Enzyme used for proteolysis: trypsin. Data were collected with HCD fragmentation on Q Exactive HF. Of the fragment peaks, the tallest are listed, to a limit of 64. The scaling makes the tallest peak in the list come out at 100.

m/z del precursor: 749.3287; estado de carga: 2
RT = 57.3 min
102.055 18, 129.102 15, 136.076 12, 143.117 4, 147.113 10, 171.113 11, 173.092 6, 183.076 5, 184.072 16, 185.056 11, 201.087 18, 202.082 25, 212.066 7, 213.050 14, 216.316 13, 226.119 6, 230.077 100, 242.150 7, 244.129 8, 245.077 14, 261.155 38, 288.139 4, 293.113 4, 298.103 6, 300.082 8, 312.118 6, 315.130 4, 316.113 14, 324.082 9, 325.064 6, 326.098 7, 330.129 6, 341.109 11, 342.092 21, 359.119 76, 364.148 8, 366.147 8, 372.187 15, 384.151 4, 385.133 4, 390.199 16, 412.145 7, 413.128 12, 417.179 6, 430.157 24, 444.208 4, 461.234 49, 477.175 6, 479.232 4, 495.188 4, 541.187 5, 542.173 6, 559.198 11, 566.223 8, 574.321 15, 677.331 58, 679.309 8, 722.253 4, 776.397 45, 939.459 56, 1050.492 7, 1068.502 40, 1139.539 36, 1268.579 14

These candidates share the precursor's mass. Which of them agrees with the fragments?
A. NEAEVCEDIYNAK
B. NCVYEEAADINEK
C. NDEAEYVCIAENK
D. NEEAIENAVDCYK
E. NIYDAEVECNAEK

C, sequence NDEAEYVCIAENK. Matched b and y ions: 2 for A, 2 for B, 15 for C, 1 for D and 2 for E.

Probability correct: 99%
Fragment annotation: 102.055 immonium E, 129.102 y1-H2O, 136.076 immonium Y, 147.113 y1, 173.092 internal EA-CO, 183.076 internal EA-H2O, 201.087 internal EA, 202.082 a2, 212.066 b2-H2O, 213.050 b2-NH3, 230.077 b2, 244.129 y2-NH3, 245.077 internal DE, 261.155 y2, 288.139 internal CIA, 293.113 internal EY, 298.103 internal DEA-H2O, 312.118 internal EAE-H2O, 315.130 internal AEN, 316.113 internal DEA, 330.129 internal EAE, 341.109 b3-H2O, 342.092 b3-NH3, 359.119 b3, 364.148 internal AEY, 366.147 internal YVC, 372.187 y3-H2O, 390.199 y3, 412.145 b4-H2O, 413.128 b4-NH3, 417.179 internal CIAE, 430.157 b4, 444.208 y4-NH3, 461.234 y4, 479.232 internal YVCI, 495.188 internal EYVC, 541.187 b5-H2O, 542.173 b5-NH3, 559.198 b5, 574.321 y5, 677.331 y6, 776.397 y7, 939.459 y8, 1050.492 y9-H2O, 1068.502 y9, 1139.539 y10, 1268.579 y11